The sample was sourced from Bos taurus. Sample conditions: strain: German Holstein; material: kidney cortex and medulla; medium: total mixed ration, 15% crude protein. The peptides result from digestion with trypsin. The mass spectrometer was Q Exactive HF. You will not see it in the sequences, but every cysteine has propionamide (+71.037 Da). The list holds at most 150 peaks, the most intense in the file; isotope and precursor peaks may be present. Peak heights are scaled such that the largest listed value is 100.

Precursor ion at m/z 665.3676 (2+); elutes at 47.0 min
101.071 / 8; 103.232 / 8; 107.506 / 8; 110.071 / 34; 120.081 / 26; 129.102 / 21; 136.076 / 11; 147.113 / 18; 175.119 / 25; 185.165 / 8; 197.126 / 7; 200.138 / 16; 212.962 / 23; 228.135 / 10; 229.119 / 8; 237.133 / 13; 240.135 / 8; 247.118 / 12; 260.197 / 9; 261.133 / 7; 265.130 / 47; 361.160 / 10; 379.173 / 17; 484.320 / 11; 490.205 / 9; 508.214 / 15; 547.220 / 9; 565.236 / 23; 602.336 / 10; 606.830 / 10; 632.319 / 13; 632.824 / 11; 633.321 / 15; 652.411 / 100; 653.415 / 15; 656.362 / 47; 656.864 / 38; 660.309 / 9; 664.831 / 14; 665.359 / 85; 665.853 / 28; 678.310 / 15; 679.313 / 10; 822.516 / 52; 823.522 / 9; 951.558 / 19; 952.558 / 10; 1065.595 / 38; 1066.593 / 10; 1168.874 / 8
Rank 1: (+27.99)-VHNEGLPAPIVR - 85%
PTMs: formylation on the N-terminus
Elemental formula: C59H96N18O17
Mass error: +0.4 ppm
Backbone bonds with an ion: 7 of 11
Protein match: Ig-like domain-containing protein (A0A3Q1M3L6)
Location: 229-240
Species: Bos taurus
Annotation: 652.411 y6+, 822.516 y8+, 265.130 b2+, 656.362 parent-H2O++, 656.864 parent-H2O++ isotope, 1065.595 y10+, 110.071 imm(H), 175.119 y1+, 565.236 b5+, 951.558 y9+, 379.173 b3+, 678.310 b6+, 653.415 y6+ isotope, 508.214 b4+, 237.133 a2+, 247.118 b2-H2O+, 484.320 y4+, 1066.593 y10+ isotope, 361.160 b3-H2O+, 679.313 b6+ isotope, 952.558 y9+ isotope, 660.309 b6-H2O+, 490.205 b4-H2O+, 823.522 y8+ isotope, 547.220 b5-H2O+